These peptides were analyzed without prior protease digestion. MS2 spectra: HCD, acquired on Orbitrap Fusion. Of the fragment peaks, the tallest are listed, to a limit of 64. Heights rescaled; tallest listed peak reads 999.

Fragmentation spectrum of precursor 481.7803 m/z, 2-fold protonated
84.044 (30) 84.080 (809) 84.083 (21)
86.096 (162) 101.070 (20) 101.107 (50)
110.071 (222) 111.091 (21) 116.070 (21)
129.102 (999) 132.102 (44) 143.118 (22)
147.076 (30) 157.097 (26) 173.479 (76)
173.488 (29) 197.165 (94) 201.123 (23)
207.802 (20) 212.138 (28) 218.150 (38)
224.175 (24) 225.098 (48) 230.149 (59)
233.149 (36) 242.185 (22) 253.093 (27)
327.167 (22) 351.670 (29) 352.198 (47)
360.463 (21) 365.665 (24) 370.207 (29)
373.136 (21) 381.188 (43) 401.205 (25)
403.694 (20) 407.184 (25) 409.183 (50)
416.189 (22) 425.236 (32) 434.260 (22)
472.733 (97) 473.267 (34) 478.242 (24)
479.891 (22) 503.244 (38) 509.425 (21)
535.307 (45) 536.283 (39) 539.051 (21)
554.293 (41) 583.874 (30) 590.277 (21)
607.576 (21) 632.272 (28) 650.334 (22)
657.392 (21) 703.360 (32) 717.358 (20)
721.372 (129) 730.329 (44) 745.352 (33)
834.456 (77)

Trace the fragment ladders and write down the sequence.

Precursor at m/z 481.7803 and 2+, hence neutral mass 961.546 Da.

Starting from water plus a proton (19.018), the y series reads from the C-terminus:
y1 132.102: +113.084 = L/I
y ion 434.260: +302.158 = a gap, left open
y ion 535.307: +101.047 = T
y ion 650.334: +115.027 = D
y ion 721.372: +71.038 = A
y ion 834.456: +113.084 = L/I
What remains between the final y ion and the whole peptide (MH+)? 128.10 = K

b ladder, starting at 1.007 for a proton, read from the N-terminus:
b2 242.185: +241.178 = a gap consistent with K + L/I
b ion 657.392: +415.207 = a gap, left open
Going from the last b ion to the whole peptide (MH+ minus water): 287.15 = a gap consistent with M + R

Joining the ladders at b 657.392 and y 434.260: 128.09 = K
Joining the ladders at b 657.392 and y 132.102: 174.07 = possibly S + S

That gives KLADTK<gap 174.07>L; these steps do not settle the rest. L stands for leucine or isoleucine, which have the same mass.

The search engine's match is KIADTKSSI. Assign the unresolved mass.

The gap of 174.07 is SS, calculated 174.064.
The peptide's calculated mass is 961.544 Da.

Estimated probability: 0.99
Ions assigned:
- 84.080: imm(K-NH3)
- 86.096: imm(L/I)
- 101.107: a1
- 132.102: y1
- 201.123: y2-H2O
- 224.175: b2-H2O
- 242.185: b2
- 434.260: y4
- 473.267: prec-NH3^2
- 535.307: y5
- 650.334: y6
- 657.392: b6
- 703.360: y7-H2O
- 721.372: y7
- 834.456: y8
Likely also present: GVDHPSHTL/2 at m/z 481.74, with b2 157.097, y2 233.149, y3 370.207, b4 409.183, y5 554.293, b7 730.329